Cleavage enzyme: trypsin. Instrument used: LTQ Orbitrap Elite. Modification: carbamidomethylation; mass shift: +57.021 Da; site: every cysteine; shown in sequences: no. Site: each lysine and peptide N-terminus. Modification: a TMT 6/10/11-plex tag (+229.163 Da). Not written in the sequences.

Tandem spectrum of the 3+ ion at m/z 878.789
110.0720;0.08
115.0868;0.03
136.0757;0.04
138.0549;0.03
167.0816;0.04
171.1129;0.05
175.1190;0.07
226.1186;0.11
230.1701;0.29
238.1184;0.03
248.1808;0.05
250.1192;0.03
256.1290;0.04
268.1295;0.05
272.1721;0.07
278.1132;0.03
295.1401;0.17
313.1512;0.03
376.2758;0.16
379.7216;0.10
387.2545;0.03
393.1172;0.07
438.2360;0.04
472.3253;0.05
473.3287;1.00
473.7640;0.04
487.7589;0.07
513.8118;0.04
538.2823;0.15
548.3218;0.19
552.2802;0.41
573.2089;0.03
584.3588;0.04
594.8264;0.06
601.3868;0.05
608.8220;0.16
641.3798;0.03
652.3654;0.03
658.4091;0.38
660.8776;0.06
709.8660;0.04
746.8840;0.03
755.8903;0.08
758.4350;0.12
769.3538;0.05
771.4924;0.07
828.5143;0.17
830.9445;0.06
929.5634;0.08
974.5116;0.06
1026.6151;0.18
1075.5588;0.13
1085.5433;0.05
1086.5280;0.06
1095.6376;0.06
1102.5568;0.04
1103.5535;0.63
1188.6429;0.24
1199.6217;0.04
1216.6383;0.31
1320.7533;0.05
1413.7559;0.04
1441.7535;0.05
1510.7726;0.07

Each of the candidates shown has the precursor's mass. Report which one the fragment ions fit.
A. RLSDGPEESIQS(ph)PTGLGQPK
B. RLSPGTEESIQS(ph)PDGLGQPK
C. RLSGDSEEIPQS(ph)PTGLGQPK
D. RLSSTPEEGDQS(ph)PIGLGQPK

C
The counts of b and y ions that match are 12 for A, 6 for B, 19 for C and 6 for D.

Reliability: almost certain
Annotated peaks: 473.3287 -> y2, 1103.5535 -> b8, 552.2802 -> b8++, 658.4091 -> y4, 1216.6383 -> b9, 230.1701 -> cleaved tag, 1188.6429 -> a9, 548.3218 -> y9-H3PO4++, 1026.6151 -> y8, 828.5143 -> y6, 608.8220 -> b9++, 376.2758 -> y1, 1075.5588 -> a8, 758.4350 -> b5, 226.1186 -> internal PQ, 379.7216 -> b5++, 755.8903 -> b12-H3PO4++, 929.5634 -> y7, 487.7589 -> b7++, 771.4924 -> y5, 393.1172 -> internal PQS(ph), 1510.7726 -> b12-H3PO4, 660.8776 -> y11-H3PO4++, 1095.6376 -> y9-H3PO4, 974.5116 -> b7, 1086.5280 -> b8-NH3, 1320.7533 -> y11-H3PO4, 601.3868 -> y3, 1441.7535 -> b11, 171.1129 -> internal GL, 1085.5433 -> b8-H2O, 709.8660 -> y11++, 1413.7559 -> a11, 256.1290 -> internal PTG, 584.3588 -> y3-NH3, 513.8118 -> y8++, 1199.6217 -> b9-NH3, 641.3798 -> y4-NH3, 238.1184 -> internal PTG-H2O